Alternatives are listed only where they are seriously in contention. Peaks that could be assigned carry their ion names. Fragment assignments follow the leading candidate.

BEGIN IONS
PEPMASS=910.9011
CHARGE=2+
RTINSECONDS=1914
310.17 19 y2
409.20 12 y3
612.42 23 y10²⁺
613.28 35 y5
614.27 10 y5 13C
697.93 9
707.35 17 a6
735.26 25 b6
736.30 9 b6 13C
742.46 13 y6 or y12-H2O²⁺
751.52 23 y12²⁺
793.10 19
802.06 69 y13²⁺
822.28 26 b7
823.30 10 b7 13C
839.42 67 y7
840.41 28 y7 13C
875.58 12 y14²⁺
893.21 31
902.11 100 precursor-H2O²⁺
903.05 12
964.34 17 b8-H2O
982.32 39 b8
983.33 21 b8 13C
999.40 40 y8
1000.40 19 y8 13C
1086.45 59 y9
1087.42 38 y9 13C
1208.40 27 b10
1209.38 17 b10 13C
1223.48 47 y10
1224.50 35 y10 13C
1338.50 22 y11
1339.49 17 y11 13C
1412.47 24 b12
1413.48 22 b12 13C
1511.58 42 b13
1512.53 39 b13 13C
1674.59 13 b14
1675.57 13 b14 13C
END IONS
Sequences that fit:
1) AFTYDHSC[Carbamidomethyl]PEGFVYK, 99%
Calculated monoisotopic mass: 1819.7876 Da; Matched intensity: 94%; Bonds covered: 12 of 14

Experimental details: The sample: run type: standard; material: synthetic tryptic peptide pool. Precursors were fragmented using CID; instrument: Orbitrap Fusion ETD. Expect fragment mass errors of up to 0.5 m/z. Sample: chemically synthesised peptides.